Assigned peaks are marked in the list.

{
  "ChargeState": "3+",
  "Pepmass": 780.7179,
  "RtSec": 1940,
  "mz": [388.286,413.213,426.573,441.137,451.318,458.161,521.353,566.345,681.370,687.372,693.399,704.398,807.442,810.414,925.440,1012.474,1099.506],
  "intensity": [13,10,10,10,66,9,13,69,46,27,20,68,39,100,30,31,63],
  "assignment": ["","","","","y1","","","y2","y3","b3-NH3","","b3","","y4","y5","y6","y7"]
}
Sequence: [TMTpro]-RENPPVEDSSDEDDK[TMTpro]
Match probability: 99%
Other contenders: -
Modified residues: a TMTpro tag on the N-terminus and a TMTpro tag on K15; Theoretical neutral mass: 2339.1374 Da; Precursor error: -2.4 ppm; Intensity explained: 80%; Bonds covered: 8 of 14; From protein: Dolichyl-diphosphooligosaccharide--protein glycosyltransferase subunit STT3B (STT3B, Q8TCJ2); Location: 490-504; Taxon: Homo sapiens; Measured neutral mass: 2339.132 Da

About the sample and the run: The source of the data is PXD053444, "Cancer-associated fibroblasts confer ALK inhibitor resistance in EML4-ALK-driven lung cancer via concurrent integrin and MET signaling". The sample analysed here came from Homo sapiens. Sample conditions: run type: fraction series; extract: whole proteome (no phospho-enrichment); tmt channels: vehicle (DMSO) or ALK inhibitor (AL1), monoculture or coculture with fibroblasts, 4 replicates each; fraction: 19. Protease: trypsin. Instrument: Q Exactive.